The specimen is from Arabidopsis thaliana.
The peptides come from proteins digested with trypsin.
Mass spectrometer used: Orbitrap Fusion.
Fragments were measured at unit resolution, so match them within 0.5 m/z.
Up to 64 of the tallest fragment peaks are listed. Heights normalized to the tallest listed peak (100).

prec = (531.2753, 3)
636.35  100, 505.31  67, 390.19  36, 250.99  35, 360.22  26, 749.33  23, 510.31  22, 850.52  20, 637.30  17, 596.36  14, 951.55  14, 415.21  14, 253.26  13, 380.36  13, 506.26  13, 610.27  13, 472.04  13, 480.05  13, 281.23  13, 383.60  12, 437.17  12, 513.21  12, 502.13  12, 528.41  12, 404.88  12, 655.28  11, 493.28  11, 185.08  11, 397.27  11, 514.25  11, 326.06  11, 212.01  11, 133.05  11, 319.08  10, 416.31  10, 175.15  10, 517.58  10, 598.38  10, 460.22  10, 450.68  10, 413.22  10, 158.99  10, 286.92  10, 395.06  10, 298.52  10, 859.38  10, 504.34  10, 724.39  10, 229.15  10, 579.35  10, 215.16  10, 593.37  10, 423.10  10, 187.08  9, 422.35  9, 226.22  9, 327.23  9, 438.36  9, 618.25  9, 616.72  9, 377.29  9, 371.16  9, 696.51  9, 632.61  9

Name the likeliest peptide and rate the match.
1. ANQTILTTIMDASGR, 99%

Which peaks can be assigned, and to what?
{"y6+": 636.35, "y5+": 505.31, "y4+": 390.19, "y7+": 749.33, "b5-H2O+": 510.31, "y8+": 850.52, "y6+ isotope": 637.30, "y9+": 951.55, "b4+": 415.21, "y5+ isotope": 506.26, "b5+": 528.41, "b4-H2O+": 397.27, "y1+": 175.15, "y2-NH3+": 215.16, "b8++": 422.35}

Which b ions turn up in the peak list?
b4, b5 and b8.

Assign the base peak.
The peak at m/z 636.35 comes from y6+, that is, the last 6 residues (MDASGR), charge 1+.